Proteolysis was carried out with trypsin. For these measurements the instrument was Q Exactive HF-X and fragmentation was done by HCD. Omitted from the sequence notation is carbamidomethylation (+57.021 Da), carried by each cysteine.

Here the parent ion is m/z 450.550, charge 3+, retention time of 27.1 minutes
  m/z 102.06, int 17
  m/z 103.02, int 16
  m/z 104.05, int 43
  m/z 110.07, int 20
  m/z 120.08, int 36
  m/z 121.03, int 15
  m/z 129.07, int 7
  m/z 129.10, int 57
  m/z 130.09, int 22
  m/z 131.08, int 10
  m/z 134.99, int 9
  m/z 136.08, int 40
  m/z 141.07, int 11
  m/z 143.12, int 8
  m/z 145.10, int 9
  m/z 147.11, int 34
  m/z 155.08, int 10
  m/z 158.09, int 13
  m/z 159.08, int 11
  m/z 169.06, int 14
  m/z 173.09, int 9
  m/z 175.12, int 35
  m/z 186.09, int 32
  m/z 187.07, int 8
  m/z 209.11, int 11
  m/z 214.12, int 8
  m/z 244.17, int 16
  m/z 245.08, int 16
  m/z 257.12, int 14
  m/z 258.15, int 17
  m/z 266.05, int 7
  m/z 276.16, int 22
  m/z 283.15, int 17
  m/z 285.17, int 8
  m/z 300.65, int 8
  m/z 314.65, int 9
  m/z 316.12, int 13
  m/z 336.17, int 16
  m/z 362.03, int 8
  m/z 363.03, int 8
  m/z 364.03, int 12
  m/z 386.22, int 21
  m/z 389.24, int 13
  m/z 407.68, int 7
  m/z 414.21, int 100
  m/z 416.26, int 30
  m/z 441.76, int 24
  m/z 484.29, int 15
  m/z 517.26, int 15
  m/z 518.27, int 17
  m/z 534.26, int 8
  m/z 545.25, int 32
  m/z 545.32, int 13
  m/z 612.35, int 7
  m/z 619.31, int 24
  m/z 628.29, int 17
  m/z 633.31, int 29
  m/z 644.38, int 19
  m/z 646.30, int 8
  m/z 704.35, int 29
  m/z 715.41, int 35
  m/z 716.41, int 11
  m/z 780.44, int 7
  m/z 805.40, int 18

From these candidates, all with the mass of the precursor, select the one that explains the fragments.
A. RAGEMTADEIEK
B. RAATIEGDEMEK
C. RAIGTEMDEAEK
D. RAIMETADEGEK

Option: A; peptide: RAGEMTADEIEK.

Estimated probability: 0.99
Matched peaks: Imm-E 102.06, Imm-M 104.05, y1-18 129.10, y1-17 130.09, y1 147.11, y2-18 258.15, y2 276.16, b3 285.17, b6-18(2+) 314.65, int(ADE) 316.12, a4 386.22, y3 389.24, b8-18(2+) 407.68, b4 414.21, a5 517.26, b5 545.25, b6-18 628.29, y5 633.31, b6 646.30, y6 704.35, y7 805.40